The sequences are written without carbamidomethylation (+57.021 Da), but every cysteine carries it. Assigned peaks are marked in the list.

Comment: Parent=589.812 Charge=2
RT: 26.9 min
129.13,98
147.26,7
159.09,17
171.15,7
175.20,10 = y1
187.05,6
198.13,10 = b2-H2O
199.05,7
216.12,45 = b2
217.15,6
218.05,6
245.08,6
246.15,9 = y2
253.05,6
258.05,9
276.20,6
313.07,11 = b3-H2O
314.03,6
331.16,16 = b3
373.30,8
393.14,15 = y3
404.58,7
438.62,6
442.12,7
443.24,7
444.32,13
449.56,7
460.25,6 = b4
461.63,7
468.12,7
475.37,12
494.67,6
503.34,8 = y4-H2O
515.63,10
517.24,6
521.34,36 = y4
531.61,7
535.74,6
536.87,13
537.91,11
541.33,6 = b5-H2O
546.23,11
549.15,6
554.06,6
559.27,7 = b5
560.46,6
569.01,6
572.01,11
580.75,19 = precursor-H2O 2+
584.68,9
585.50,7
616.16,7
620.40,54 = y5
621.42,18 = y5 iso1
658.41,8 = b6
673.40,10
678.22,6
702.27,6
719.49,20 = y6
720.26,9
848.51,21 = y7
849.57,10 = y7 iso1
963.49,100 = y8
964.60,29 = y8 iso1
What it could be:
#1 SKDEVVQFAR (confidence 99%)
Modifications: none
Taxon: Methylorubrum extorquens
Observed mass: 1177.609 Da
Residues whose order the peaks leave open: S1-K2

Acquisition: Taxon: Methylorubrum extorquens PA1. The sample: strain: PA1; material: bacterial cells. Digested with trypsin. The mass spectrometer used was Orbitrap Fusion, with HCD as the fragmentation method. Expect fragment mass errors of up to 0.5 m/z.